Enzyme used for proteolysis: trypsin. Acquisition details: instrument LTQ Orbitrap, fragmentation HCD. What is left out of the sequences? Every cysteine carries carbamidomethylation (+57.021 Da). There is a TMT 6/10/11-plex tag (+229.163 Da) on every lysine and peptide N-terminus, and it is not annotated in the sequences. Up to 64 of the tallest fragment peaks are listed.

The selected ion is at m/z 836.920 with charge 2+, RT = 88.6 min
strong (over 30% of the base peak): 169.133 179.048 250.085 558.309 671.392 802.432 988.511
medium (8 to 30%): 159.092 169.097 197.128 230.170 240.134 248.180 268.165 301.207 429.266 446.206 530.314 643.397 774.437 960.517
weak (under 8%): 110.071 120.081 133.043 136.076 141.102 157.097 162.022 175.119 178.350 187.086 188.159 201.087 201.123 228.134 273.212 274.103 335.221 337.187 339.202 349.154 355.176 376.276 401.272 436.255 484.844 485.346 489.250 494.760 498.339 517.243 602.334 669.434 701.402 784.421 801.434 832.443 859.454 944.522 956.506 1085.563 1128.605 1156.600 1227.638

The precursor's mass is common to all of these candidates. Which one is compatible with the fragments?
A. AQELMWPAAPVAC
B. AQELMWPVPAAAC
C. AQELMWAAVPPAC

Answer: A
Ion matches (b and y): 14 for A, 9 for B and 8 for C.

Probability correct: 0.99
Annotated peaks:
* 179.048 = y1
* 250.085 = y2
* 349.154 = y3
* 446.206 = y4
* 517.243 = y5
* 301.207 = b1
* 429.266 = b2
* 558.309 = b3
* 671.392 = b4
* 802.432 = b5
* 988.511 = b6
* 1085.563 = b7
* 1156.600 = b8
* 1227.638 = b9
* 784.421 = b5-H2O
* 273.212 = a1
* 401.272 = a2
* 530.314 = a3
* 643.397 = a4
* 774.437 = a5
* 960.517 = a6
* 1128.605 = a8
* 141.102 = internal PA-CO
* 169.097 = internal PA
* 169.133 = internal PV-CO
* 197.128 = internal PV
* 240.134 = internal PAA
* 268.165 = internal APV
* 337.187 = internal PAAP
* 339.202 = internal AAPV
* 355.176 = internal WPA
* 436.255 = internal PAAPV
* 133.043 = immonium C(cam)
* 159.092 = immonium W
* 230.170 = tag ion